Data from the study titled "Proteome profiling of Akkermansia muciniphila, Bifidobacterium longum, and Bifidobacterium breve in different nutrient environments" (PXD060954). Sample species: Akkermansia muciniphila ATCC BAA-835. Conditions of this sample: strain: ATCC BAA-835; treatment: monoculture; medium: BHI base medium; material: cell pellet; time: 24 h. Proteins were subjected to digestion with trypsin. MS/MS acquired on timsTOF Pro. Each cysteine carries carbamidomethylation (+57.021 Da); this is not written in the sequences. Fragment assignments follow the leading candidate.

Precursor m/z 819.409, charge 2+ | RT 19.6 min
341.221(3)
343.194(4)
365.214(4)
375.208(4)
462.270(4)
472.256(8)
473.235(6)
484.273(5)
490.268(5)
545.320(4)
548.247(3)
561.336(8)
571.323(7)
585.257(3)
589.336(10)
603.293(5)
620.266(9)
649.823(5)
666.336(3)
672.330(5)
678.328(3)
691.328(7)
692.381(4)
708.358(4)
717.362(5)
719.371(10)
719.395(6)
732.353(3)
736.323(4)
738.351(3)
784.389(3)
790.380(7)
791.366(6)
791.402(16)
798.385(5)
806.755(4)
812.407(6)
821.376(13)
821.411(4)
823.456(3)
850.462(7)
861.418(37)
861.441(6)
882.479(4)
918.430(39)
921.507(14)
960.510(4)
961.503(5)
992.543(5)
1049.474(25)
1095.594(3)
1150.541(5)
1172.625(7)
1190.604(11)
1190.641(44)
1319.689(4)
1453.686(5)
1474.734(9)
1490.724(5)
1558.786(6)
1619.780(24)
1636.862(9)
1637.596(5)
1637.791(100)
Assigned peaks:
473.235 y(4)
620.266 y(5) +M[+15.9949]
790.380 y(7) +GL
861.418 y(8) +A
918.430 y(9) +G
1049.474 y(10) +M
1453.686 y(14)
343.194 b(4)
490.268 b(5) +F
589.336 b(6) +V
472.256 b(5)-H2O
571.323 b(6)-H2O
462.270 a(5)
Proposed sequence: ALGTFVMGAGLM[+15.9949]DPNK (strong, 90%)
PTMs: oxidation on M12; Formula: C71H116N18O22S2; Calculated mass: 1636.7953 Da; Share of listed intensity explained: 27%; Bond coverage: 9 of 15; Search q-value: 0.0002; Protein match: Verru_Chthon cassette protein A (Amuc_0172, B2ULX2); Species: Akkermansia muciniphila; Precursor neutral mass: 1636.803 Da